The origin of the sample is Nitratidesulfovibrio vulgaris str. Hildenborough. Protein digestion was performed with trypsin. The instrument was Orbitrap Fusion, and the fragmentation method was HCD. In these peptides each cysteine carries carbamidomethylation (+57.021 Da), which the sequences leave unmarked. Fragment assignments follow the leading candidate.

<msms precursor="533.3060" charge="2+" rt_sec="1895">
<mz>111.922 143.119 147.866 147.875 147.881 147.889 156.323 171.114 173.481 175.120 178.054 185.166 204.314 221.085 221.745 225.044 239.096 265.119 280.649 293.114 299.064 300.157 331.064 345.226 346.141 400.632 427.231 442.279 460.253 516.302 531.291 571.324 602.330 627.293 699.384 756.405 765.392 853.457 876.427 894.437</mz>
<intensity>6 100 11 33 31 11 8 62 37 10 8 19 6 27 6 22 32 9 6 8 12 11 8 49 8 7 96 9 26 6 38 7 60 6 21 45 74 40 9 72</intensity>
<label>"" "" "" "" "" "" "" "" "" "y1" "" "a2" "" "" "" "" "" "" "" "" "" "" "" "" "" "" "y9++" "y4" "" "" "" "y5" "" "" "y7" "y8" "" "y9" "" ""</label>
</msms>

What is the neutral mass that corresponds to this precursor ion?
Mass (neutral) 1064.597 Da, computed as (m/z − 1.00728) × 2.

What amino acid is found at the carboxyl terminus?
Residue: arginine (R).

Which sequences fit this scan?
VLPGGAEVAPR
Assignment confidence: 99%
Probably mixed in: AVEYAADLGR (2+), giving 171.114 = b2, 300.157 = b3, 345.226 = y3, 460.253 = y4, 531.291 = y5, 602.330 = y6, 765.392 = y7, 894.437 = y8